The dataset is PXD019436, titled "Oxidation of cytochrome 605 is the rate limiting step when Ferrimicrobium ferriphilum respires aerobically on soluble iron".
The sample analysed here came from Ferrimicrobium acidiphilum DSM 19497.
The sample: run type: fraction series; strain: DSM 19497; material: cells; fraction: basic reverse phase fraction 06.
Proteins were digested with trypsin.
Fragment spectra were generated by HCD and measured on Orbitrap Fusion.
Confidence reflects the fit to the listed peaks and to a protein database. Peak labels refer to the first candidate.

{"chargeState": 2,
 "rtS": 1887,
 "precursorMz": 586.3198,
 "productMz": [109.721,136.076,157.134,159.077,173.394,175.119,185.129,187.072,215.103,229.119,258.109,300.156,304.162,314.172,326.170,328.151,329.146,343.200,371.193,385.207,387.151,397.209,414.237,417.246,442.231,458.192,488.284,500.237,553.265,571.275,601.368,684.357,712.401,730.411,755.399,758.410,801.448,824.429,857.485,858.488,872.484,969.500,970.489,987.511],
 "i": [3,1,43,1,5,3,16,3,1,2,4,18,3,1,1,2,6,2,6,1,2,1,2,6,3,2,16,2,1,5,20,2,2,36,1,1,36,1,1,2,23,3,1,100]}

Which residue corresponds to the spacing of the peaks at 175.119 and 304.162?
Spacing 129.043 -> glutamate (E), residue mass 129.043.

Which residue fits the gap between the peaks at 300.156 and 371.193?
Gap: 71.037 | Match: alanine (A) | Residue mass: 71.037

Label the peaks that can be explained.
y1: 175.119
y2: 304.162
y3: 417.246
y4: 488.284
y5: 601.368
y6: 730.411
y7: 801.448
y8: 872.484
y9: 987.511
b2: 185.129
b3: 300.156
b4: 371.193
b5: 442.231
b6: 571.275
b7: 684.357
b8: 755.399
y6-H2O: 712.401
y9-H2O: 969.500
y9-NH3: 970.489
b6-H2O: 553.265
a2: 157.134
a4: 343.200
a5: 414.237
internal DA-CO: 159.077
internal DA: 187.072
internal ID: 229.119
internal DAA: 258.109
internal AEL: 314.172
internal AAEL: 385.207
internal DAAE: 387.151

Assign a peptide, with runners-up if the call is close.
AIDAAELALER
Match probability: 99%

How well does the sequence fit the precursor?
+0.5 ppm, based on a calculated m/z of 586.3195.